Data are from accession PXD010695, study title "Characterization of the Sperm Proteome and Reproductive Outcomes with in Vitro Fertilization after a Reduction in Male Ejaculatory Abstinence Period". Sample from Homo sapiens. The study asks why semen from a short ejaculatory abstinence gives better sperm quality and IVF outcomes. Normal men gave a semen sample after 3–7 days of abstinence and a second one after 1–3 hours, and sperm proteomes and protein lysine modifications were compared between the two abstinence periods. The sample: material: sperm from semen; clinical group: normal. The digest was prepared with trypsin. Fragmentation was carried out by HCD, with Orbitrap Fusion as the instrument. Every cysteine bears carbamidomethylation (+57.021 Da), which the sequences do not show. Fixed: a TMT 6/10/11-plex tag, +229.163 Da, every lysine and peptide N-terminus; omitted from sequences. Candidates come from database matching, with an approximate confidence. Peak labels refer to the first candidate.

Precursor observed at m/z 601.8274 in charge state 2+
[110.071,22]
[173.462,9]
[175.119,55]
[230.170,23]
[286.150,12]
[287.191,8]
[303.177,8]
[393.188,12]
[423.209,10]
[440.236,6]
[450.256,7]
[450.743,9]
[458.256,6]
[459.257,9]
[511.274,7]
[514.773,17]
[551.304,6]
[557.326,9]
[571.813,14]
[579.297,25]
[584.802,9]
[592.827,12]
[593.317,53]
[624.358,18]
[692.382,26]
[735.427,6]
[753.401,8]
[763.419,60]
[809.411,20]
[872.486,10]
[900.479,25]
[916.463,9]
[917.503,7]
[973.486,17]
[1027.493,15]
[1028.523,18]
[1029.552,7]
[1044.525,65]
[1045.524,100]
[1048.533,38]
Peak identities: [(175.119, "y1"), (303.177, "y2"), (440.236, "y3"), (511.274, "y4"), (624.358, "y5"), (753.401, "y6"), (916.463, "y7"), (287.191, "b1"), (450.256, "b2"), (579.297, "b3"), (692.382, "b4"), (763.419, "b5"), (900.479, "b6"), (450.743, "b6^2"), (514.773, "b7^2"), (286.150, "y2-17"), (423.209, "y3-17"), (551.304, "a3"), (735.427, "a5"), (872.486, "a6"), (592.827, "parent-18^2"), (593.317, "parent-17^2"), (110.071, "imm(H)"), (230.170, "whole tag")]
Rank 1: GYELAHQR
Certainty: 99%
Modifications: only the fixed ones; Explained intensity: 55%; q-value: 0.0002; Precursor neutral mass: 1201.640 Da; Order taken from the database: none